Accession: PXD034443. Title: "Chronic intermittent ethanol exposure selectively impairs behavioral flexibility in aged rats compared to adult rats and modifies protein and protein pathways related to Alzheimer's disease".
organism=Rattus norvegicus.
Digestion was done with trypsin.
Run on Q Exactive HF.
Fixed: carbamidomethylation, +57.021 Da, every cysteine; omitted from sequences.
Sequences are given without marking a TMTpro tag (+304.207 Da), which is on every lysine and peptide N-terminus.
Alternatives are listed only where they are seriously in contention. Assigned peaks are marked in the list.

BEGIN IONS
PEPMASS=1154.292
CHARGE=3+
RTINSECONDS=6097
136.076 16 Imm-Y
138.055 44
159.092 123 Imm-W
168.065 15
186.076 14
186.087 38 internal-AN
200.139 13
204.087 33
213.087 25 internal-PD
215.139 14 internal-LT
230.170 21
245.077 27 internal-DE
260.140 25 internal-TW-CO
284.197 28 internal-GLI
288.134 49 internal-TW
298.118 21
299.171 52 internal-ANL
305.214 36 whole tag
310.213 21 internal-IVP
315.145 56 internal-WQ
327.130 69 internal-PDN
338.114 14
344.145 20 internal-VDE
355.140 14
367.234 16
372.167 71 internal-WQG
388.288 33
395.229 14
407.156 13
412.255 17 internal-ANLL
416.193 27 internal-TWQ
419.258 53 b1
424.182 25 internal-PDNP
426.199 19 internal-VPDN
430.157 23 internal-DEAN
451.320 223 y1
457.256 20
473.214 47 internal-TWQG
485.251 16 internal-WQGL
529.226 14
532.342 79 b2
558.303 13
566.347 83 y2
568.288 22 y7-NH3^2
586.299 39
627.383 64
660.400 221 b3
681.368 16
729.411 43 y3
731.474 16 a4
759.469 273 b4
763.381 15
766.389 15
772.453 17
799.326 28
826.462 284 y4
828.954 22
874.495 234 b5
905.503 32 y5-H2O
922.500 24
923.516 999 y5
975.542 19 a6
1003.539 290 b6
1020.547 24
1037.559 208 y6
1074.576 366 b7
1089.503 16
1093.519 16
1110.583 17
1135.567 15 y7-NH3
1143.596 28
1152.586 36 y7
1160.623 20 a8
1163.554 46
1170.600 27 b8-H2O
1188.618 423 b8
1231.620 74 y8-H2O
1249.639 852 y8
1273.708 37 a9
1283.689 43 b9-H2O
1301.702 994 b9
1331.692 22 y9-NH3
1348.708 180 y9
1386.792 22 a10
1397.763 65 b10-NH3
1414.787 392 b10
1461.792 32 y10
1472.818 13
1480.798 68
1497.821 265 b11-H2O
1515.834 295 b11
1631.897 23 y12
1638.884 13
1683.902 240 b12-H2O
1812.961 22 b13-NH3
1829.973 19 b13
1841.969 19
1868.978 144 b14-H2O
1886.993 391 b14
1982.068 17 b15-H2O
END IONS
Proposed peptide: NIQVDEANLLTWQGLIVPDNPPYDK 99%
Formula: C145[13C]14H248N34[15N]4O47
Monoisotopic mass: 3459.8535 Da
Intensity explained: 92%
From protein: E2 ubiquitin-conjugating enzyme (Ube2l3, D3Z8W5)
Species: Rattus norvegicus
Observed mass: 3459.854 Da